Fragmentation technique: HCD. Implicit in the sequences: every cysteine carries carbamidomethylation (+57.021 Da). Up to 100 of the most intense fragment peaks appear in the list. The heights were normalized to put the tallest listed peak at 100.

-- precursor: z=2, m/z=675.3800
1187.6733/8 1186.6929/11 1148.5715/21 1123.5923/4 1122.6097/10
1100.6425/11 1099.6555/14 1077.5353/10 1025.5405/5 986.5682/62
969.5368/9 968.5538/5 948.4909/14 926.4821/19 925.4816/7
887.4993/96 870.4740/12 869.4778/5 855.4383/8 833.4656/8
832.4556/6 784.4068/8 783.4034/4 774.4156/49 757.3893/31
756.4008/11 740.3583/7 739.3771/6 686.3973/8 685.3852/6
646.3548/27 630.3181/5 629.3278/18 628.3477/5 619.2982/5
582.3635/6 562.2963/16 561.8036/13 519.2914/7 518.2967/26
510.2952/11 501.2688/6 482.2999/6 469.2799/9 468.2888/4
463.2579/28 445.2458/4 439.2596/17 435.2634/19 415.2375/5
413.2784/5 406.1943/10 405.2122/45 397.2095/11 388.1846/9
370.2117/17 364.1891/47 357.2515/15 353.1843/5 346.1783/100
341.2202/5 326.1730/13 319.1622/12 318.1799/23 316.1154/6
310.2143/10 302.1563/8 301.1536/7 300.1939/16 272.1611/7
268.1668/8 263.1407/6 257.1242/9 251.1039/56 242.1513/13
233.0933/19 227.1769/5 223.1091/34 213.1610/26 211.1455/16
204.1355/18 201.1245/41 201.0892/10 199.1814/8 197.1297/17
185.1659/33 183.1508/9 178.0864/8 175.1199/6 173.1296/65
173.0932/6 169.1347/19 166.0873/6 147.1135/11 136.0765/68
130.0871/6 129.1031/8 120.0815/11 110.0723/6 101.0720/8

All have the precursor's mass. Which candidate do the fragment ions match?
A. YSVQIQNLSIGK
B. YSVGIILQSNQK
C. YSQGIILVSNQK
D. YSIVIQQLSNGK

YSIVIQQLSNGK, labeled D. Match counts for b and y ions: 5 for A, 4 for B, 4 for C and 15 for D.

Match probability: 99%
What each peak is: 101.0720 immonium Q, 129.1031 y1-18, 130.0871 y1-17, 136.0765 immonium Y, 147.1135 y1, 173.1296 int. SI-28, 185.1659 int. IV-28, 201.1245 int. SI, 204.1355 y2, 213.1610 int. IV, 223.1091 a2, 233.0933 b2-18, 242.1513 int. IQ, 251.1039 b2, 257.1242 int. QQ, 300.1939 int. SIV, 301.1536 y3-17, 318.1799 y3, 341.2202 int. VIQ, 346.1783 b3-18, 364.1891 b3, 370.2117 int. IQQ, 388.1846 y4-17, 405.2122 y4, 413.2784 int. SIVI, 435.2634 a4, 445.2458 b4-18, 463.2579 b4, 469.2799 int. VIQQ, 501.2688 y5-17, 518.2967 y5, 628.3477 y6-18, 629.3278 y6-17, 646.3548 y6, 686.3973 b6-18, 756.4008 y7-18, 757.3893 y7-17, 774.4156 y7, 832.4556 b7, 870.4740 y8-17, 887.4993 y8, 968.5538 y9-18, 969.5368 y9-17, 986.5682 y9, 1099.6555 y10, 1186.6929 y11